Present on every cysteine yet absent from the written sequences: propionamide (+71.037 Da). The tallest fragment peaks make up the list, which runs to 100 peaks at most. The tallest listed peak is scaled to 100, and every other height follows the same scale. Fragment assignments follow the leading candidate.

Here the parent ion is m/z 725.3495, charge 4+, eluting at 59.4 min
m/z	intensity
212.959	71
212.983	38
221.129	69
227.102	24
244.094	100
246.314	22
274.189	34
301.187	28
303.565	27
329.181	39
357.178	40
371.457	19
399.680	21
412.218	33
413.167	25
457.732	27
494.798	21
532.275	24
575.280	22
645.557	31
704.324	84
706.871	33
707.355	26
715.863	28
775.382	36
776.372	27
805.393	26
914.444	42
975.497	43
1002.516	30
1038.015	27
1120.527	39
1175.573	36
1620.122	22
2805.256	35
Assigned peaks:
532.275 → y5
704.324 → y7
457.732 → y9²⁺
805.393 → y23³⁺
244.094 → b3
357.178 → b4
329.181 → a4
Proposed peptide: DAGIQPEEVSYINAHATSTPLGDAAENK, toss-up, 60%

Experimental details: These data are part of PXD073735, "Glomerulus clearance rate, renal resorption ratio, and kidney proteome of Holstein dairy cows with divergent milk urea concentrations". Derived from Bos taurus. Recorded for this sample: strain: German Holstein; material: kidney cortex and medulla; medium: total mixed ration, 15% crude protein. Enzyme: trypsin. Data acquired on Q Exactive HF.